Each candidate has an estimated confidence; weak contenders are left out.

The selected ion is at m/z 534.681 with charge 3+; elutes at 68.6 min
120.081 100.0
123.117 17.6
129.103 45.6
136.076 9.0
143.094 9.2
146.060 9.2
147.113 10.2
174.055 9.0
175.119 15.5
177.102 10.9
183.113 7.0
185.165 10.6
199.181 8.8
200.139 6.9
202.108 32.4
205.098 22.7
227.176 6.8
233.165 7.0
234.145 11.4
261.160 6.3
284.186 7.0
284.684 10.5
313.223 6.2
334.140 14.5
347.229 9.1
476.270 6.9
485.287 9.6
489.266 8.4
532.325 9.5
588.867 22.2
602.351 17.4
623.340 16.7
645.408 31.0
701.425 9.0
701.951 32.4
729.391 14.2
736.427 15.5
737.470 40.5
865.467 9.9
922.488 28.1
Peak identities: 175.119: y1 +R; 532.325: y8++; 588.867: y9++ +I; 645.408: y10++ +I; 701.951: y11++ +I; 737.470: y12++ +A; 200.139: b2 +KA; 313.223: b3 +I; 183.113: b2-NH3; 199.181: internal-II-CO; 227.176: internal-II; 233.165: internal-IF-CO; 261.160: internal-IF; 120.081: imm. F; 136.076: imm. Y
Proposed peptide: KAIIIFVPYRLLR
Certainty: 99%
Molecular formula: C79H132N20O15 | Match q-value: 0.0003 | Species: Ectocarpus siliculosus | Measured neutral mass: 1601.021 Da

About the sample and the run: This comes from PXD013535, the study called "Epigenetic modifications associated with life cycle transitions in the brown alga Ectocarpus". The sample under study is from Ectocarpus siliculosus. Sample details: strain: Ec32; material: histones from isolated nuclei; extract: acid-extracted histones, SDS-PAGE gel band, protease digest. Protease used: trypsin. Spectra from Q Exactive HF-X, fragmentation method HCD.